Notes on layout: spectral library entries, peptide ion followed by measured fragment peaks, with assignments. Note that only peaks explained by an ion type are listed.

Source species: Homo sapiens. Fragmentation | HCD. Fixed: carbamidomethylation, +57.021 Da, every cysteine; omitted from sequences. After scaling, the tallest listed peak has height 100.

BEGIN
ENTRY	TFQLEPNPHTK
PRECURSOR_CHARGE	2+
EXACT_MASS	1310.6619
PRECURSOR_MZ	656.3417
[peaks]
mz 110.073 intens 4 (immonium H); mz 120.082 intens 14 (immonium F); mz 212.104 intens 5 (internal PN); mz 214.156 intens 6 (internal QL-CO); mz 221.130 intens 83 (a2); mz 235.121 intens 21 (internal PH); mz 242.151 intens 6 (internal QL); mz 248.162 intens 5 (y2);
mz 249.125 intens 26 (b2); mz 276.137 intens 13 (internal FQ); mz 347.189 intens 12 (y6++); mz 353.185 intens 3 (internal QLE-H2O); mz 371.194 intens 5 (internal QLE); mz 377.184 intens 35 (b3); mz 385.221 intens 4 (y3); mz 446.215 intens 4 (internal PNPH);
mz 464.263 intens 14 (y4-H2O); mz 482.276 intens 55 (y4); mz 490.271 intens 6 (b4); mz 523.282 intens 24 (y9-H2O++); mz 523.776 intens 6 (y9-NH3++); mz 547.263 intens 4 (internal PNPHT); mz 647.336 intens 4 (precursor-H2O++); mz 675.362 intens 17 (y6-H2O);
mz 693.372 intens 100 (y6); mz 804.402 intens 30 (y7-H2O); mz 822.417 intens 19 (y7); mz 917.492 intens 4 (y8-H2O); mz 935.506 intens 38 (y8); mz 1046.532 intens 23 (y9-NH3); mz 1063.565 intens 17 (y9)
END
ID confidence: 99%

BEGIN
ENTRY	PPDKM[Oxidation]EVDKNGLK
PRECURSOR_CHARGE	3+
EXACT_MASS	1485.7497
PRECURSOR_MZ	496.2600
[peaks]
mz 129.103 intens 100 (y1-H2O); mz 130.088 intens 47 (y1-NH3); mz 147.114 intens 44 (y1); mz 310.142 intens 10 (b3); mz 317.218 intens 24 (y3); mz 341.186 intens 10 (internal PDK); mz 438.232 intens 12 (b4); mz 463.906 intens 13 (y12+++);
mz 474.928 intens 94 (precursor-CH4SO+++); mz 490.589 intens 12 (precursor-NH3+++); mz 559.359 intens 15 (y5); mz 663.362 intens 92 (y12-CH4SO++); mz 674.388 intens 53 (y6); mz 686.851 intens 15 (y12-NH3++); mz 695.357 intens 61 (y12++); mz 695.858 intens 85 (y12++ M+1);
mz 773.454 intens 12 (y7); mz 902.485 intens 12 (y8); mz 985.536 intens 13 (y9-CH4SO)
END
ID confidence: 99%

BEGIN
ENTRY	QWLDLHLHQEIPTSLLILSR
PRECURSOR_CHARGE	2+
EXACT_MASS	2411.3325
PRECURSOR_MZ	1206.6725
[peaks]
mz 110.071 intens 24 (immonium H); mz 175.118 intens 17 (y1); mz 251.149 intens 8 (internal LH); mz 375.233 intens 7 (y3); mz 525.242 intens 12 (b4-H2O); mz 526.235 intens 11 (b4-NH3); mz 543.253 intens 4 (b4); mz 765.403 intens 4 (a6);
mz 775.387 intens 4 (b6-H2O); mz 776.372 intens 24 (b6-NH3); mz 793.400 intens 16 (b6); mz 879.010 intens 13 (y15++); mz 888.462 intens 8 (b7-H2O); mz 889.456 intens 15 (b7-NH3); mz 906.476 intens 13 (b7); mz 935.547 intens 18 (y16++);
mz 999.619 intens 48 (y9); mz 1026.505 intens 8 (b8-NH3); mz 1043.537 intens 7 (b8); mz 1112.699 intens 17 (y10); mz 1198.164 intens 100 (precursor-NH3++); mz 1241.741 intens 13 (y11); mz 1283.604 intens 9 (b10-NH3); mz 1369.799 intens 28 (y12);
mz 1396.680 intens 9 (b11-NH3); mz 1506.861 intens 44 (y13); mz 1619.959 intens 19 (y14)
END
ID confidence: 99%

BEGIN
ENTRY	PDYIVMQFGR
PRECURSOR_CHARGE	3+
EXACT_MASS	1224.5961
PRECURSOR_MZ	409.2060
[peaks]
mz 120.081 intens 22 (immonium F); mz 136.076 intens 7 (immonium Y); mz 158.092 intens 17 (y1-NH3); mz 175.119 intens 28 (y1); mz 185.093 intens 4 (a2); mz 213.087 intens 59 (b2); mz 215.114 intens 12 (y2-NH3); mz 232.140 intens 28 (y2);
mz 249.160 intens 7 (internal YI-CO); mz 260.107 intens 13 (internal MQ); mz 277.155 intens 5 (internal YI); mz 362.182 intens 6 (y3-NH3); mz 376.150 intens 100 (b3); mz 379.207 intens 91 (y3); mz 461.240 intens 43 (a4); mz 489.235 intens 63 (b4);
mz 507.268 intens 71 (y4); mz 560.310 intens 19 (a5); mz 588.302 intens 46 (b5); mz 638.306 intens 39 (y5)
END
ID confidence: 99%

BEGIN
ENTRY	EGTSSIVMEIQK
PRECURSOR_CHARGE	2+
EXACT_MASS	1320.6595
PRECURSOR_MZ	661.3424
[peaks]
mz 129.103 intens 13 (y1-H2O); mz 130.087 intens 7 (y1-NH3); mz 147.114 intens 14 (y1); mz 169.062 intens 10 (b2-H2O); mz 187.073 intens 11 (b2); mz 242.152 intens 7 (internal IQ); mz 257.162 intens 12 (y2-H2O); mz 258.147 intens 21 (y2-NH3);
mz 261.092 intens 8 (internal ME); mz 270.111 intens 25 (b3-H2O); mz 275.173 intens 23 (y2); mz 288.121 intens 7 (b3); mz 357.144 intens 12 (b4-H2O); mz 360.162 intens 13 (internal VME); mz 388.258 intens 20 (y3); mz 444.174 intens 8 (b5-H2O);
mz 473.247 intens 9 (internal IVME); mz 517.302 intens 22 (y4); mz 648.343 intens 56 (y5); mz 656.330 intens 7 (b7-H2O); mz 747.413 intens 100 (y6); mz 860.499 intens 37 (y7); mz 947.529 intens 39 (y8); mz 1034.563 intens 24 (y9)
END
ID confidence: 99%